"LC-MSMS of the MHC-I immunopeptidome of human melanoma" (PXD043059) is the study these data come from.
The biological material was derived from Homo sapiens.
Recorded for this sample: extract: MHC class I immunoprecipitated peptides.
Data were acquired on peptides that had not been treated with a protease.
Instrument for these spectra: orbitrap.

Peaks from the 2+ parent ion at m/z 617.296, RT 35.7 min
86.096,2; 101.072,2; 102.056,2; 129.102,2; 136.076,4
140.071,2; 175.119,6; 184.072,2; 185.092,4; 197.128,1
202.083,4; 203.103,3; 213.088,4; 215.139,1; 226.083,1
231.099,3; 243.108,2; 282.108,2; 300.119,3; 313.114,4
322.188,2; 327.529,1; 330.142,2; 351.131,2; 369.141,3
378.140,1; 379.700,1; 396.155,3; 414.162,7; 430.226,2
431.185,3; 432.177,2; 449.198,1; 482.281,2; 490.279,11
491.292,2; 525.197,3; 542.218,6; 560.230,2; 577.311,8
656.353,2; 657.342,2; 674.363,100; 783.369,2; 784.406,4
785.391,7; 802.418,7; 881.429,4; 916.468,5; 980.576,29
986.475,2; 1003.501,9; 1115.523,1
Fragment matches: y1 175.119, y2 322.188, y4 490.279, y5 577.311, y6 674.363, y7 802.418, y8 916.468, y9 1003.501, b2 231.099, b4 432.177, b5 560.230, y6-18 656.353, y6-17 657.342, y7-18 784.406, y7-17 785.391, y9-17 986.475, b2-18 213.088, b3-18 300.119, b4-18 414.162, b5-18 542.218, a1 102.056, a2 203.103, internal SN-18 184.072, internal PS 185.092, internal SN 202.083, internal NQ 243.108, internal SNQ 330.142, imm. Q 101.072
Top hit: ETSNQPSPAFR
Confidence in the match: confident
Modified residues: none; Formula: C52H80N16O19; Calculated mass: 1232.5786 Da; Share of listed intensity explained: 73%; Backbone bonds with an ion: 8 of 10; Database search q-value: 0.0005; From protein: Cell cycle progression protein 1 (CCPG1, Q9ULG6); Organism: Homo sapiens; Neutral mass: 1232.577 Da; Stretches of unproven order: E1-T2, P8-A9